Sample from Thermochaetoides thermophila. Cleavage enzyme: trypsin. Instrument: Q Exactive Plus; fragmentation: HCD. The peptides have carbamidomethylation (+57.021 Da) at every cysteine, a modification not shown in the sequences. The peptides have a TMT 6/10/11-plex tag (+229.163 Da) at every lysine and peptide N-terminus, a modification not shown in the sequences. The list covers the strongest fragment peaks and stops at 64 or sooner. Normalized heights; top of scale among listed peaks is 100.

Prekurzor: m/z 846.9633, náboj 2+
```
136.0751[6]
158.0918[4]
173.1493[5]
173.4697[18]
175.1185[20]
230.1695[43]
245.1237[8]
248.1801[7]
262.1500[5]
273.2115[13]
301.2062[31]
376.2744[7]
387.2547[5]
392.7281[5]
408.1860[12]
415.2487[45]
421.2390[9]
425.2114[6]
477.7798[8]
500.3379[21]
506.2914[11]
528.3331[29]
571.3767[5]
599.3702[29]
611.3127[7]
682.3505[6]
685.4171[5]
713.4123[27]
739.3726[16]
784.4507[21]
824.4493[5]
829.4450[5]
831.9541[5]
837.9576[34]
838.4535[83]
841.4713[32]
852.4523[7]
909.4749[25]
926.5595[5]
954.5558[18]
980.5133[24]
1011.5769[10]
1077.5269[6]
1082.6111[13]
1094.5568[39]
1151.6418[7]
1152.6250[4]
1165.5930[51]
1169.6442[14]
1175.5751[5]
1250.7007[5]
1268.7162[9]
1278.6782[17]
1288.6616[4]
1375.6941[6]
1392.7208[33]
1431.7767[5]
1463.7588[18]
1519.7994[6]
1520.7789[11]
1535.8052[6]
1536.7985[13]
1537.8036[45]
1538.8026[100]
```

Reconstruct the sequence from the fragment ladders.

The precursor sits at m/z 846.9633 with charge 2+, so the neutral mass is 1691.912 Da.

Beginning at water plus a proton (19.018), read the y ions from the C-terminus:
y1 175.1185: +156.1007 = R
y2 262.1500: +87.0315 = S
y3 425.2114: +163.0614 = Y
y5 611.3127: +186.1013 = a gap that fits S + V (order open)
y6 682.3505: +71.0378 = A
y7 739.3726: +57.0221 = G
y8 852.4523: +113.0797 = L/I
y9 909.4749: +57.0226 = G
y10 980.5133: +71.0384 = A
y11 1094.5568: +114.0435 = N
y12 1165.5930: +71.0362 = A
y13 1278.6782: +113.0852 = L/I
y14 1392.7208: +114.0426 = N
Difference between MH+ and the last y ion: 300.20 = A with the terminal +229.16

b-ion ladder, read starting at the N-terminus, from a single proton (1.007):
b1 301.2062: +300.1989 = A with the terminal +229.16
b2 415.2487: +114.0425 = N
b3 528.3331: +113.0844 = L/I
b4 599.3702: +71.0371 = A
b5 713.4123: +114.0421 = N
b6 784.4507: +71.0384 = A
b7 841.4713: +57.0206 = G
b8 954.5558: +113.0845 = L/I
b9 1011.5769: +57.0211 = G
b10 1082.6111: +71.0342 = A
b11 1169.6442: +87.0331 = S
b12 1268.7162: +99.0720 = V
b13 1431.7767: +163.0605 = Y
What is left from the last b ion to MH+ less water: 243.13 = a gap that fits R + S (order open)

Result: ANLANAGLGASVYSR, 1691.916 Da (calculated). Caveat: nothing in these steps tells L from I.

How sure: 0.99
Peak assignments: y1 = 175.1185, y2 = 262.1500, y3 = 425.2114, y5 = 611.3127, y6 = 682.3505, y7 = 739.3726, y8 = 852.4523, y9 = 909.4749, y10 = 980.5133, y11 = 1094.5568, y12 = 1165.5930, y13 = 1278.6782, y14 = 1392.7208, b1 = 301.2062, b2 = 415.2487, b3 = 528.3331, b4 = 599.3702, b5 = 713.4123, b6 = 784.4507, b7 = 841.4713, b8 = 954.5558, b9 = 1011.5769, b10 = 1082.6111, b11 = 1169.6442, b12 = 1268.7162, b13 = 1431.7767, y1-17 = 158.0918, y2-17 = 245.1237, y3-17 = 408.1860, y11-17 = 1077.5269, y14-17 = 1375.6941, b7-17 = 824.4493, b11-18 = 1151.6418, b11-17 = 1152.6250, b12-18 = 1250.7007, a1 = 273.2115, a2 = 387.2547, a3 = 500.3379, a4 = 571.3767, a5 = 685.4171, a8 = 926.5595, p-18^2 = 837.9576, p-17^2 = 838.4535, Imm-Y = 136.0751, tag ion = 230.1695